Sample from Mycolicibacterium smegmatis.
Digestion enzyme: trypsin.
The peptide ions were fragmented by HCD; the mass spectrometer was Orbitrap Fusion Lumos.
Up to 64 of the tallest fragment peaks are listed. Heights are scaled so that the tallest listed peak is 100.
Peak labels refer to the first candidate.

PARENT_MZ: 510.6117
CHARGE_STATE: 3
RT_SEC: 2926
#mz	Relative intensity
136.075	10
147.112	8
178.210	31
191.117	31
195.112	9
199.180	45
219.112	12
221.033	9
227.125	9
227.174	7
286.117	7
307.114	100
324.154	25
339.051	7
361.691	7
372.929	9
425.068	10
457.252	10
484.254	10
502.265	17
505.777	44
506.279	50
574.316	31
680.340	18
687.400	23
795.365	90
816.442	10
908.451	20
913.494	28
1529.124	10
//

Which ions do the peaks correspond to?
147.112,y1
191.117,a2
219.112,b2
324.154,internal PPE
457.252,y8++
502.265,b5-H2O
505.777,y9++
506.279,y9++ isotope
574.316,y5
687.400,y6
816.442,y7
913.494,y8

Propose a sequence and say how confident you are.
1. AFTTVPPELADQLK, 99%

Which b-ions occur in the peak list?
b2.

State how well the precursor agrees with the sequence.
-0.3 ppm, based on a calculated m/z of 510.6118.

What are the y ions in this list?
y1, y5, y6, y7, y8 and y9.